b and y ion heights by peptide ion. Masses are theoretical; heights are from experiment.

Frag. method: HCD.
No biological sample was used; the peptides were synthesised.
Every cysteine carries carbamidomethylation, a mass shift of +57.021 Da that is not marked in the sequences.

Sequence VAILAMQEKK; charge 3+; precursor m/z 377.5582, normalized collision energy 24
{138.108, 8} [y2^2+] {147.113, 72} [y1] {171.113, 324} [b2] {275.208, 87} [y2] {284.197, 44} [b3] {332.178, 39} [y5^2+] {367.697, 166} [y6^2+] {397.281, 10} [b4]
{404.250, 25} [y3] {424.239, 603} [y7^2+] {468.318, 22} [b5] {480.781, 896} [y8^2+] {516.299, 1000} [y9^2+] {532.309, 79} [y4] {663.349, 145} [y5] {734.387, 417} [y6]
{847.471, 241} [y7]